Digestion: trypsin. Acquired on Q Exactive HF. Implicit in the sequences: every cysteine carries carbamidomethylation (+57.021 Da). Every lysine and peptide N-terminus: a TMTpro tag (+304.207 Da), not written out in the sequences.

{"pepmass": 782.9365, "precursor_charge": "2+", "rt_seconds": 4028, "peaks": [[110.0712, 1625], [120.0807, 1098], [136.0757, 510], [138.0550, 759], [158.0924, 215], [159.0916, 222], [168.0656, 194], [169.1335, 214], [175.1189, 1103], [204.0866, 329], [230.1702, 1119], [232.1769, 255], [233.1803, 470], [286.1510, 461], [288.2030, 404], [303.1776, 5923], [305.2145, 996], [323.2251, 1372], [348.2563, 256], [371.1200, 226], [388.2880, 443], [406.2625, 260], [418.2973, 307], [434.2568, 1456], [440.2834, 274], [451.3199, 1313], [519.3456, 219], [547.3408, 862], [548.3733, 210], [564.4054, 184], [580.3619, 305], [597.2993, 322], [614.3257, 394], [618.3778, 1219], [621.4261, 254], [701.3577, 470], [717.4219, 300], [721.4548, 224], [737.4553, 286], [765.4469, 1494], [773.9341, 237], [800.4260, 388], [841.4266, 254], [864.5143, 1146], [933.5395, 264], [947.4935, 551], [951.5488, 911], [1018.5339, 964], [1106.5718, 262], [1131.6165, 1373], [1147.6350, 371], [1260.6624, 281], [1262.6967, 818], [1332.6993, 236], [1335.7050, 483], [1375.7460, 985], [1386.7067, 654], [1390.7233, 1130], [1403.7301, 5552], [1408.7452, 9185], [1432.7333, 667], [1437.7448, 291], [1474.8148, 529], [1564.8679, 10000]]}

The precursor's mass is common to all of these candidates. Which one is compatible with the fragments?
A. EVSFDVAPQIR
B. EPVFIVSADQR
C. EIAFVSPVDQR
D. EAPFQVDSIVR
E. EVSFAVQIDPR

Answer: C

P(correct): 99%
Fragment annotation: 175.1189 -> y1, 303.1776 -> y2, 614.3257 -> y5, 701.3577 -> y6, 800.4260 -> y7, 947.4935 -> y8, 1018.5339 -> y9, 1131.6165 -> y10, 434.2568 -> b1, 547.3408 -> b2, 618.3778 -> b3, 765.4469 -> b4, 864.5143 -> b5, 951.5488 -> b6, 1262.6967 -> b9, 158.0924 -> y1-NH3, 286.1510 -> y2-NH3, 597.2993 -> y5-NH3, 933.5395 -> b6-H2O, 406.2625 -> a1, 519.3456 -> a2, 737.4553 -> a4, 773.9341 -> precursor-H2O^2+, 1564.8679 -> precursor, 120.0807 -> imm F, 305.2145 -> intact tag